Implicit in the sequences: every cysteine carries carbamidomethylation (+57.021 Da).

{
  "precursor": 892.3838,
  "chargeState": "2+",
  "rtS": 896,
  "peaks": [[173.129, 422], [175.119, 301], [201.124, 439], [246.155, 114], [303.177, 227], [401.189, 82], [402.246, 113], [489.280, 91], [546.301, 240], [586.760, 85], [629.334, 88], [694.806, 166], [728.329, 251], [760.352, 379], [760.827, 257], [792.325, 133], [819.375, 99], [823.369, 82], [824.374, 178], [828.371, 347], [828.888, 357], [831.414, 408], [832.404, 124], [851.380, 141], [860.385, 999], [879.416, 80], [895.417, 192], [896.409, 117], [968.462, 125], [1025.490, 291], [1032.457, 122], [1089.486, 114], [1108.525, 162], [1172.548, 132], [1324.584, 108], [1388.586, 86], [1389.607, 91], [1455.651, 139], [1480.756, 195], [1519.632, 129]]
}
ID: TVMSEM(+15.99)GHAM(+15.99)MGSGVAR
Confidence: 55%
Runners-up: TVMSEM(+15.99)GHAMM(+15.99)GSGVAR (40%)
From protein: Cell division protein FtsZ (ftsZ, Q9KPH1) | Organism: Vibrio cholerae | Measured neutral mass: 1782.753 Da
Matched peaks (best match): [(175.119, "y1"), (246.155, "y2"), (402.246, "y4"), (489.280, "y5"), (546.301, "y6"), (824.374, "y8"), (895.417, "y9"), (1032.457, "y10"), (1089.486, "y11"), (792.325, "y15++"), (201.124, "b2"), (831.414, "y9-CH4SO"), (1025.490, "y11-CH4SO"), (401.189, "b4-H2O"), (173.129, "a2"), (860.385, "parent-CH4SO++")]

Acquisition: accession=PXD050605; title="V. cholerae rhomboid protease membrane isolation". The sample was sourced from Vibrio cholerae O1 biovar El Tor str. N16961. Enzyme used for proteolysis: trypsin. What were the spectra measured on? Orbitrap Fusion Lumos.